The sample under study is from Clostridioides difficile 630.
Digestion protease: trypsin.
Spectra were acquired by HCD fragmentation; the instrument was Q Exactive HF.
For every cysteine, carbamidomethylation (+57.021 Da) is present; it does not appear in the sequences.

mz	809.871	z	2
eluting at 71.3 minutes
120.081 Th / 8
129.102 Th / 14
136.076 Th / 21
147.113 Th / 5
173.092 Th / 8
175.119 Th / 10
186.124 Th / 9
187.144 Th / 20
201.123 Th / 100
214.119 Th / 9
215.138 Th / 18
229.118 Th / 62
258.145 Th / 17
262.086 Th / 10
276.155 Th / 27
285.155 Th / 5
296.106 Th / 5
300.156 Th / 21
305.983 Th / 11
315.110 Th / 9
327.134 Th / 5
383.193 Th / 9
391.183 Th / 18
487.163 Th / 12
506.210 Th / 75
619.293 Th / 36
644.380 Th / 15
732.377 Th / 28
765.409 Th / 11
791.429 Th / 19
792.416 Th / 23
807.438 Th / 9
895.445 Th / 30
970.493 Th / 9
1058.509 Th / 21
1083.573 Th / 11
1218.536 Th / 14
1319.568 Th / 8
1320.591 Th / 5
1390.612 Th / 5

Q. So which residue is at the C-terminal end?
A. That is lysine (K).

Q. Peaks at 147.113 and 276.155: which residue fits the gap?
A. Delta = 129.042; match: glutamate (E) (residue mass 129.043).

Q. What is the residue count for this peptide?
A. The peptide has 13 residues.

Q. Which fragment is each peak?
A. 129.102 -> y1-H2O; 136.076 -> imm Y; 147.113 -> y1; 173.092 -> internal-AT; 201.123 -> a2; 229.118 -> b2; 258.145 -> y2-H2O; 262.086 -> internal-TC; 276.155 -> y2; 300.156 -> b3; 327.134 -> internal-YY; 383.193 -> b4-H2O; 391.183 -> y3; 487.163 -> internal-CYY; 506.210 -> y4; 619.293 -> y5; 732.377 -> y6; 895.445 -> y7; 1058.509 -> y8; 1218.536 -> y9; 1390.612 -> y11

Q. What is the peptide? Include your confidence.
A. DLATCYYLIN(deam)DEK - very high, 99%

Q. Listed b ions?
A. b2 and b3.